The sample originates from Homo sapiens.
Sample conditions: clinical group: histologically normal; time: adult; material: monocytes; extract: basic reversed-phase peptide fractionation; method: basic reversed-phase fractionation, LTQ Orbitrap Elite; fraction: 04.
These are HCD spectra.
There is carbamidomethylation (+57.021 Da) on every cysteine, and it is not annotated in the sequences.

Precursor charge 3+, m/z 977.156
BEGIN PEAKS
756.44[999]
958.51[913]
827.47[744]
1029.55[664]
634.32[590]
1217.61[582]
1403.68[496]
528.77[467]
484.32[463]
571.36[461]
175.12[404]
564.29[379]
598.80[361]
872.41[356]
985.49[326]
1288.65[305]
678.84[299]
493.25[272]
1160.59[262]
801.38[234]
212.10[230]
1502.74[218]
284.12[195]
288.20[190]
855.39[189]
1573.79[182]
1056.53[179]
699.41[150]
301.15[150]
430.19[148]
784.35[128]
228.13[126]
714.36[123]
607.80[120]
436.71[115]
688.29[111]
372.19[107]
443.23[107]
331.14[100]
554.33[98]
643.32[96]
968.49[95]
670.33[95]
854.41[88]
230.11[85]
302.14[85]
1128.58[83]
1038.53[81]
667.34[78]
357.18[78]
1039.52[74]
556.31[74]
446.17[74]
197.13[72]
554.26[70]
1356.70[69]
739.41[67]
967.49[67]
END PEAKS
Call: NSVQ[Deamidated]SGNLALAASAAAVDAGMAMAGQSPVLR - 65% or N[Deamidated]SVQSGNLALAASAAAVDAGMAMAGQSPVLR - 30%
Localization is not certain.
From protein: Polypyrimidine tract-binding protein 1 (PTBP1, P26599)
Peak identities (best match):
y1: 175.12
int(PV): 197.13
int(AAS-H2O): 212.10
int(NL): 228.13
int(AAS): 230.11
b3-NH3: 284.12
y2: 288.20
b3: 301.15
int(AGMA): 331.14
int(AAVD): 357.18
int(SGNL): 372.19
b4: 430.19
y4: 484.32
y5-NH3: 554.33
y5: 571.36
b7: 688.29
y6: 699.41
y7-NH3: 739.41
y7: 756.44
b8-NH3: 784.35
b8: 801.38
y8: 827.47
b9-H2O: 854.41
b9-NH3: 855.39
b9: 872.41
y9: 958.51
b10-H2O: 967.49
b10: 985.49
y10: 1029.55
b11: 1056.53
y11: 1160.59
y12: 1217.61
y13: 1288.65
y14: 1403.68
y15: 1502.74
y16: 1573.79